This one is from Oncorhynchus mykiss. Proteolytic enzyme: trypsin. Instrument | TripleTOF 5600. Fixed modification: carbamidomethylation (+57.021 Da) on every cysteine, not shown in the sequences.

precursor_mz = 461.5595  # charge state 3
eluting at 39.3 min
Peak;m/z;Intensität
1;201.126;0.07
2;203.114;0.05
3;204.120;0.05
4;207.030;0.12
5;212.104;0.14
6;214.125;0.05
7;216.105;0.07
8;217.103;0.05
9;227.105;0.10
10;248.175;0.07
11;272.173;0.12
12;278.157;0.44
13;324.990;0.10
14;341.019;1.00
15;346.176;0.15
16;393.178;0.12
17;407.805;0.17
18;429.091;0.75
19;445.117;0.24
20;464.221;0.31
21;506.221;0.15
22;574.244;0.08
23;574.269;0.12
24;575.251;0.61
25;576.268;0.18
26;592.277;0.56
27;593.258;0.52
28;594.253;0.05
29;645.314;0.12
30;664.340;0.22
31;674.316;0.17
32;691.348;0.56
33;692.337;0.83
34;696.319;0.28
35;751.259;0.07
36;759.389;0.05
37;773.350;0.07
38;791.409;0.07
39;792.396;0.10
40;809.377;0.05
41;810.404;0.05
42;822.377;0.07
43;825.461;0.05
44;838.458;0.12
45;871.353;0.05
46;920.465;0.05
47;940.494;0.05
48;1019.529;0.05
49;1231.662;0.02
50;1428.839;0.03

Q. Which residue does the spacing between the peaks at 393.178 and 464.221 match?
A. The gap is 71.043, which matches alanine (A), residue mass 71.037.

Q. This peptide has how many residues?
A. Number of residues: 12.

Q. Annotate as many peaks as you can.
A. b6 at 692.337, b5-H2O at 575.251, y5 at 592.277, y6 at 691.348, b5 at 593.258, y2 at 278.157, y4 at 464.221, b6-H2O at 674.316, y6++ at 346.176, b4 at 506.221, y5-H2O at 574.269, y3 at 393.178, a2 at 248.175, b7 at 791.409

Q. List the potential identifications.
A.
  KFDDSVVQADMK (99%)

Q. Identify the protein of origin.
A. Uncharacterized protein (GSONMT00040095001, A0A060YDJ4), residues 77 to 88 (shared; other genes: 7).

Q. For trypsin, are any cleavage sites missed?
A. Missed cleavage count: 1; located after K1.

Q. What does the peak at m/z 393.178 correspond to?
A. The signal at m/z 393.178 is annotated y3: the last 3 residues (DMK), charge 1+.

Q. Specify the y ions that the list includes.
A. y2, y3, y4, y5 and y6.